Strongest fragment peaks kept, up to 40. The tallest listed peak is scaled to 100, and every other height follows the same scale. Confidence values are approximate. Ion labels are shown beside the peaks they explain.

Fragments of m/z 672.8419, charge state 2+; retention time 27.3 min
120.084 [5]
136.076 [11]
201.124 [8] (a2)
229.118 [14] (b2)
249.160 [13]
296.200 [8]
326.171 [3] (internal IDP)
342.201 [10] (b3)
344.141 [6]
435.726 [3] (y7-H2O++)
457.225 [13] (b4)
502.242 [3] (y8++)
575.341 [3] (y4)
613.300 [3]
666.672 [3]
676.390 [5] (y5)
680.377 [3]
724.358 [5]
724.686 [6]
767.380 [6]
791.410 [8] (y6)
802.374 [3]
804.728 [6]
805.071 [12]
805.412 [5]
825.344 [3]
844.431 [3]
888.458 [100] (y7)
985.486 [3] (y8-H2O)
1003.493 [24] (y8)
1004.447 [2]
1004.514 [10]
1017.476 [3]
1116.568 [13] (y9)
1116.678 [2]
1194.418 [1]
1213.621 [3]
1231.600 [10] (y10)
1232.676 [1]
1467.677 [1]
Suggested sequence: LDIDPDTITWR, probability 0.98
Mods: none | Molecular formula: C60H93N15O20 | Matched intensity: 64% | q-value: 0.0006 | Residues whose order the peaks leave open: I8-R11

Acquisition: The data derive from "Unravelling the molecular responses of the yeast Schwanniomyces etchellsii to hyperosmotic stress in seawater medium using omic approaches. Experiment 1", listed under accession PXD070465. The sample: organism: Schwanniomyces etchellsii; strain: CECT 11406; material: yeast cells. The digesting enzyme was trypsin. The experiment used TripleTOF 6600+ as its mass spectrometer.